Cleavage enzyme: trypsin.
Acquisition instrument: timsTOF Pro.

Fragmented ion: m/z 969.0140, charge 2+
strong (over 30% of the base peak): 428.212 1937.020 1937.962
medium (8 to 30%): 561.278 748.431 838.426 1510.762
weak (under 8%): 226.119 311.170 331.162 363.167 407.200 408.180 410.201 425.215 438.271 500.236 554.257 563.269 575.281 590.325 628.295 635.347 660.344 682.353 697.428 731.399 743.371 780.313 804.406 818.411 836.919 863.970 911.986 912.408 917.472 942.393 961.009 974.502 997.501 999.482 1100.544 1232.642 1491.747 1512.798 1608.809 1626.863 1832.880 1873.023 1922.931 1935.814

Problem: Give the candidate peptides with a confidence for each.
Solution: NPVNPLIGSAGVSAVPM[Oxidation]AAR (confidence 99%)

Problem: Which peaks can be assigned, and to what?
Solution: 1937.020 [prec], 561.278 [y5], 748.431 [b7], 425.215 [b4], 1626.863 [y17], 818.411 [y8], 1512.798 [y16], 635.347 [b6], 731.399 [y7], 974.502 [y10], 311.170 [b3], 917.472 [y9], 911.986 [y19++], 407.200 [b4-H2O], 660.344 [y6], 408.180 [b4-NH3]

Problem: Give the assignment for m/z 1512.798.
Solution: That peak, m/z 1512.798, is y16: the last 16 residues (PLIGSAGVSAVPMAAR), charge 1+.

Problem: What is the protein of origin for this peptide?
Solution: Sodium ion-translocating decarboxylase, beta subunit (Amuc_0204, B2UM99), residues 492 to 511.

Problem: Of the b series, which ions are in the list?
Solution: b3, b4, b6 and b7.

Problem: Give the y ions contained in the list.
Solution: y5, y6, y7, y8, y9, y10, y16, y17 and y19.